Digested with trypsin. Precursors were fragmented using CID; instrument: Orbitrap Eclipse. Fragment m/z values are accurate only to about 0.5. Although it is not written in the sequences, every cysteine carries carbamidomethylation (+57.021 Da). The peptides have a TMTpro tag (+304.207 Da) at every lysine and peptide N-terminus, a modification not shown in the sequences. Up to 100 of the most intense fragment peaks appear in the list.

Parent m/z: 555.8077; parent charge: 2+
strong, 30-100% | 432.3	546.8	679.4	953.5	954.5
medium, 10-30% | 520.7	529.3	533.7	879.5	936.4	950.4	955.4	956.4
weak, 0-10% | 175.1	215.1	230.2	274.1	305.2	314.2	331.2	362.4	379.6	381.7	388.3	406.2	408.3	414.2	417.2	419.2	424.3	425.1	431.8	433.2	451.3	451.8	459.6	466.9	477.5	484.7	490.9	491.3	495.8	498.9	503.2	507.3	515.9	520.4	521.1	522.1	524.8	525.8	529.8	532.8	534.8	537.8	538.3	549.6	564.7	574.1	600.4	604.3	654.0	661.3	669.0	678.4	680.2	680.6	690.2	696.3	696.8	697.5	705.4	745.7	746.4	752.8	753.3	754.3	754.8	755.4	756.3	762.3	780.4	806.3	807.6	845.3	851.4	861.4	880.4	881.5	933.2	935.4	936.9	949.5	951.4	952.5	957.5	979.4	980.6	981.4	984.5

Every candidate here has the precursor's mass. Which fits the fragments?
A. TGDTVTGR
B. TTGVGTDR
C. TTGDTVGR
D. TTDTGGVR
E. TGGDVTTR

C.

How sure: 0.99
Peak assignments: y1 175.1; y2-NH3 215.1; y5++ 274.1; y3-NH3 314.2; y3 331.2; b1 406.2; y4 432.3; y4 13C 433.2; b2 507.3; y5-H2O 529.3; precursor-H2O++ 546.8; y6 604.3; b4-H2O 661.3; b4 679.4; b4 13C 680.2; y7 705.4; b5 780.4; b6-H2O 861.4; b6 879.5; b6 13C 880.4; b7 936.4